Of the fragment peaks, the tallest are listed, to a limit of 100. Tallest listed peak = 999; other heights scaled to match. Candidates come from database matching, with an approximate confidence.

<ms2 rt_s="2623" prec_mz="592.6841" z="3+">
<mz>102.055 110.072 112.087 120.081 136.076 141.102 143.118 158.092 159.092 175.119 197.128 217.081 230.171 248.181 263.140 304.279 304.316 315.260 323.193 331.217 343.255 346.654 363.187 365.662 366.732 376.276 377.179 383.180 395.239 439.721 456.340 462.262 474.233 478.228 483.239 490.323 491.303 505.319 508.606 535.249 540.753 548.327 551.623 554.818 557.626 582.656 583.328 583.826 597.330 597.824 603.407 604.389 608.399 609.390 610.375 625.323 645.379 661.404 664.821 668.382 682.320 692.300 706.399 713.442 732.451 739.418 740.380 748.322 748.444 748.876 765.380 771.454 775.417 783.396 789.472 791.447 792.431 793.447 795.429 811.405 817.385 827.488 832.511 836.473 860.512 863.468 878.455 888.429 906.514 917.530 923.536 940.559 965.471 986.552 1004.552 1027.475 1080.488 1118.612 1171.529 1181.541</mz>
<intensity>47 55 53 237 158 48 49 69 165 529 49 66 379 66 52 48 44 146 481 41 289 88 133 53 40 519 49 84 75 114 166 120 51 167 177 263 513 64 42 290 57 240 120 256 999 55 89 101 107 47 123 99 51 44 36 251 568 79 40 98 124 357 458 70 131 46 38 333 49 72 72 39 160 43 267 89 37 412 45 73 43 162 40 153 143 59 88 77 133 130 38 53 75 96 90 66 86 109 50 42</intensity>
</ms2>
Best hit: (+229.16)-LLQENIPAYEK(+229.16)
Match confidence: 90%
Mods: a TMT 6/10/11-plex tag on the N-terminus and a TMT 6/10/11-plex tag on K11
Molecular formula: C76[13C]8H136N16[15N]2O23
Precursor mass error: +3.9 ppm
Share of listed intensity explained: 16%
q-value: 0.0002
Protein match: Similar to GPI7 (Predicted) (Pigg, A6KPG3)
Protein positions: 361-371
Species: Rattus norvegicus
Observed mass: 1775.030 Da
Stretches of unproven order: Q3-E4
Peak labels: 102.055 [imm E], 136.076 [imm Y], 230.171 [whole tag], 315.260 [a1], 343.255 [b1], 376.276 [y1], 456.340 [b2], 505.319 [y2], 668.382 [y3], 713.442 [b4], 739.418 [y4], 827.488 [b5], 836.473 [y5], 923.536 [b6-17]
Probable second peptide in the scan: (+229.16)-TMYWTDSGLDK(+229.16)/3 at m/z 592.31, with 462.262 [b2], 491.303 [y2], 604.389 [y3], 625.323 [b3], 748.444 [y5], 811.405 [b4], 863.468 [y6], 1027.475 [b6], 1171.529 [b8]

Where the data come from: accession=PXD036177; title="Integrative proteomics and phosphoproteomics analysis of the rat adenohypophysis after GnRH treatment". Sample origin: Rattus norvegicus. Experimental condition: material: adenohypophysis; multiplexed conditions: negative control and GnRH (gonadorelin) treated. The proteins had been digested by trypsin. Acquired on Q Exactive HF with HCD.